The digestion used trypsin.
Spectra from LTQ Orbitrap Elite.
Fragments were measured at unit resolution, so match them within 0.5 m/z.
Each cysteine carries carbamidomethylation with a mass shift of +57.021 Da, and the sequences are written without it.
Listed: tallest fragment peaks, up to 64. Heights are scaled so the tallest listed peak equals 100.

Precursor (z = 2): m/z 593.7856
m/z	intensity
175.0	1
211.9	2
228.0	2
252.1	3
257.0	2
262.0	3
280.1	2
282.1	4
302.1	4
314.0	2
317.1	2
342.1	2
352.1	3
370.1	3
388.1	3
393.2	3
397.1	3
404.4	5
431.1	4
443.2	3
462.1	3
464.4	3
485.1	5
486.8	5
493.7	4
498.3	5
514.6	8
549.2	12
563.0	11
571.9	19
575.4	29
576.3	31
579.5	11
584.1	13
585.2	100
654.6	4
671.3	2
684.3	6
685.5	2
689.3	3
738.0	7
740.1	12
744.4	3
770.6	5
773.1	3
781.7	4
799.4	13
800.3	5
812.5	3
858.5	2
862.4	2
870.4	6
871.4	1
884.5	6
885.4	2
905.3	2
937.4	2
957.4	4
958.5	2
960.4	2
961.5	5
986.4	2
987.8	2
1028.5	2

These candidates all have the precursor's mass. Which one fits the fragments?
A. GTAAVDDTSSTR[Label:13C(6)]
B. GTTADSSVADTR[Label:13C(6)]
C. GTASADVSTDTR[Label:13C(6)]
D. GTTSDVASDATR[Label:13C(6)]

Candidate C, GTASADVSTDTR[Label:13C(6)].

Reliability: 99%
Marked peaks: 282.1 y(2), 317.1 b(4), 370.1 b(5)-H2O, 388.1 b(5), 397.1 y(3), 485.1 b(6)-H2O, 498.3 y(4), 671.3 b(8)-H2O, 684.3 y(6), 685.5 y(6) isotope, 689.3 b(8), 799.4 y(7), 800.3 y(7) isotope, 870.4 y(8), 871.4 y(8) isotope, 905.3 b(10), 957.4 y(9), 958.5 y(9) isotope